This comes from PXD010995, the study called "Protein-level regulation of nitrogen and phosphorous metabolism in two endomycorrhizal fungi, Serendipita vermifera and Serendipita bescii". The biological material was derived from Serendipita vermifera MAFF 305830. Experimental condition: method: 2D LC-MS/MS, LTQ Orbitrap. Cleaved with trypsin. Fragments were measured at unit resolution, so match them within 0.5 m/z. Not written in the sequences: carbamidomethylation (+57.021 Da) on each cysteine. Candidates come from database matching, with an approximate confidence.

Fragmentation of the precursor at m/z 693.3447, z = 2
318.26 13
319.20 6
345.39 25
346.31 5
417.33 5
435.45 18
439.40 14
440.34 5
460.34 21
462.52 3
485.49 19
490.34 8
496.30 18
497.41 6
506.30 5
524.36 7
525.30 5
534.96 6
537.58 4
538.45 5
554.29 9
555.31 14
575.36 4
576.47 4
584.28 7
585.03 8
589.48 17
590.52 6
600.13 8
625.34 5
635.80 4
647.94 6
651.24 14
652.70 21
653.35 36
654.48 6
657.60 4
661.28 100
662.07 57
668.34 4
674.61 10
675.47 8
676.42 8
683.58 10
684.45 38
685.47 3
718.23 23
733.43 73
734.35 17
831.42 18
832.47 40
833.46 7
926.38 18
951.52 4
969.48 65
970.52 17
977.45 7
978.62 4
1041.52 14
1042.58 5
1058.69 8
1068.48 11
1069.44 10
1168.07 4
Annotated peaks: 318.26 -> b3; 345.39 -> y3; 417.33 -> b4; 460.34 -> y4; 485.49 -> y9++; 534.96 -> y10++; 554.29 -> b5; 575.36 -> y5; 653.35 -> b6; 654.48 -> b6 isotope; 676.42 -> y6; 684.45 -> precursor-H2O++; 733.43 -> y7; 734.35 -> y7 isotope; 832.47 -> y8; 833.46 -> y8 isotope; 926.38 -> b9; 951.52 -> y9-H2O; 969.48 -> y9; 970.52 -> y9 isotope; 1041.52 -> b10; 1042.58 -> b10 isotope; 1068.48 -> y10
Top candidate: AM[+15.9949]VVHVGTDDLGR (very high, 99%)
Theoretical neutral mass: 1384.6769 Da; Mass error: -1.5 ppm; From protein: Superoxide dismutase [Cu-Zn] (M408DRAFT_15679, A0A0C3BF15); Taxon: Serendipita vermifera; Precursor neutral mass: 1384.675 Da; Residues whose order the peaks leave open: A1-V3, L11-R13